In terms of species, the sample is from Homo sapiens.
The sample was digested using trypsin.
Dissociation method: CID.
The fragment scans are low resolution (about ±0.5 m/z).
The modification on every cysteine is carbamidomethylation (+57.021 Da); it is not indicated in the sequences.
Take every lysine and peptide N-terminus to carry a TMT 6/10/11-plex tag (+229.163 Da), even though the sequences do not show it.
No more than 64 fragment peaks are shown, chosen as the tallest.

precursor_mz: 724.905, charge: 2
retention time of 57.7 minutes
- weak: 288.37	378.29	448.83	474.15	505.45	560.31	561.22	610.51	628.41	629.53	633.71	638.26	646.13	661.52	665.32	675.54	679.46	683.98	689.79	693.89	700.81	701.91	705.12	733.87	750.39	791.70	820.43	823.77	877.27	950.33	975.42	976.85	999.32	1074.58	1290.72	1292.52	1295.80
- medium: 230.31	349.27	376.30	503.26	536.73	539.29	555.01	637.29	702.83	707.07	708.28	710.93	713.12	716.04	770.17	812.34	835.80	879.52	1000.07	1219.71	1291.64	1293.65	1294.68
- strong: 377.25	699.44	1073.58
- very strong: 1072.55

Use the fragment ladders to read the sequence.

The precursor appears at m/z 724.905 with charge 2+; its neutral mass is 1447.795 Da.

y series, read from the C-terminus, beginning at water plus a proton (19.018):
y1 376.30: +357.28 = K(+229.16)
y2 539.29: +162.99 = Y
y3 699.44: +160.15 = C(+57.02)
y4 812.34: +112.90 = L/I
y5 975.42: +163.08 = Y
y6 1072.55: +97.13 = P
From the final y ion to the full peptide (MH+): 376.25 = F with the terminal +229.16

b series, N-terminal end first, starting from the mass of a proton (1.007):
b1 377.25: +376.24 = F with the terminal +229.16
b2 474.15: +96.90 = P
b3 637.29: +163.14 = Y
b4 750.39: +113.10 = L/I
Last b ion to MH+ minus water: 680.40 = unidentified residues

FPYLCYK is the matched peptide, and its calculated mass is 1447.794 Da. Note that the steps do not separate L from I.

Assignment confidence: 99%
Peaks accounted for:
y1 376.30
y2 539.29
y3 699.44
y4 812.34
y5 975.42
y6 1072.55
y6(2+) 536.73
b1 377.25
b2 474.15
b3 637.29
b4 750.39
a1 349.27
precursor-H2O(2+) 716.04
b1 M+1 378.29
b3 M+1 638.26